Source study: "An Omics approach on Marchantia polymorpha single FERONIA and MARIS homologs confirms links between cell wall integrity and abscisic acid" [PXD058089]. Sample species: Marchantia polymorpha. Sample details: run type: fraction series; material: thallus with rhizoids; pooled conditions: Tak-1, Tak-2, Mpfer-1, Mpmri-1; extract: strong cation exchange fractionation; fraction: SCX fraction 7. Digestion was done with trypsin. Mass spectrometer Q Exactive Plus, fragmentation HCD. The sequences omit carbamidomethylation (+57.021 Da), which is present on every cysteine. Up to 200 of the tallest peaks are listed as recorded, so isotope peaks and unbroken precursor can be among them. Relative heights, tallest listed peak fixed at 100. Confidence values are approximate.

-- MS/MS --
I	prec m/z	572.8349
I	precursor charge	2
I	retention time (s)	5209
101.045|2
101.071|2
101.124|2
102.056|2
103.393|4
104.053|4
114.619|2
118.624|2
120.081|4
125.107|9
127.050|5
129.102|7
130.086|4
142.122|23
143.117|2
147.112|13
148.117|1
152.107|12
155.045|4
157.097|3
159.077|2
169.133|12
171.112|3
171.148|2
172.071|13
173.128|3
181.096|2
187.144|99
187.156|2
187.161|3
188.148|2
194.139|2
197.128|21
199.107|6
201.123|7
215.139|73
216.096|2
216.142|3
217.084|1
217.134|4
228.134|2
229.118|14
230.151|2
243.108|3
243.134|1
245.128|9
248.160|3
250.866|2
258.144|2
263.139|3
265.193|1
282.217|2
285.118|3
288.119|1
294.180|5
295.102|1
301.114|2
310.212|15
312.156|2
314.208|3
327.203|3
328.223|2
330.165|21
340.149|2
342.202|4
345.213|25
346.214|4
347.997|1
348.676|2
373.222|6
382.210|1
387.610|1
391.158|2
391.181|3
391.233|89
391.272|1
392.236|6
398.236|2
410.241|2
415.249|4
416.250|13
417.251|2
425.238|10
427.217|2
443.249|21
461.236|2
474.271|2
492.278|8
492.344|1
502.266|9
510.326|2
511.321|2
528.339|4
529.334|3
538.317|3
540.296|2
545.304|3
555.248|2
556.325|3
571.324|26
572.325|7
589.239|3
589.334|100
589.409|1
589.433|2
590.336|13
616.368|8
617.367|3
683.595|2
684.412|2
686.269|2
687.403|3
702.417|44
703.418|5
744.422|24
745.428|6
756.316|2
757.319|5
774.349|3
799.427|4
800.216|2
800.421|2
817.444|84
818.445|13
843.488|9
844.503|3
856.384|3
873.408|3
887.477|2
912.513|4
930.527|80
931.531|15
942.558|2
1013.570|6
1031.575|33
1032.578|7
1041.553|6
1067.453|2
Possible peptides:
1) LTIDIPTPFK | 99%
Theoretical neutral mass: 1143.6540 Da | Error: +1.1 ppm | Intensity explained: 70% | Bond coverage: 9 of 9 | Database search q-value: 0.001 | Source protein: Pyruvate dehydrogenase E1 component subunit alpha (AXG93_2556s1140, A0A176VEE8) | Residues: 44-53 | Organism: Marchantia polymorpha | Precursor neutral mass: 1143.655 Da | Termini: one end was not made by the enzyme | Order not fixed by the main ion series: none
Peak labels:
  120.081 imm(F)
  129.102 y1-H2O
  130.086 y1-NH3
  147.112 y1
  148.117 y1 iso1
  171.112 internal PT-CO
  181.096 internal PT-H2O
  187.144 a2
  188.148 a2 iso1
  197.128 b2-H2O
  199.107 internal PT
  201.123 internal ID-CO
  215.139 b2
  216.142 b2 iso1
  217.134 internal PF-CO
  229.118 internal ID
  245.128 internal PF
  294.180 y2
  310.212 b3-H2O
  312.156 internal TID-H2O
  328.223 b3
  330.165 internal TID
  342.202 internal IDI
  373.222 y3-H2O
  391.233 y3
  392.236 y3 iso1
  425.238 b4-H2O
  427.217 internal DIPT
  443.249 b4
  474.271 y4-H2O
  492.278 y4
  538.317 b5-H2O
  589.334 y5
  590.336 y5 iso1
  684.412 y6-H2O
  702.417 y6
  703.418 y6 iso1
  799.427 y7-H2O
  817.444 y7
  818.445 y7 iso1
  912.513 y8-H2O
  930.527 y8
  931.531 y8 iso1
  1013.570 y9-H2O
  1031.575 y9
  1032.578 y9 iso1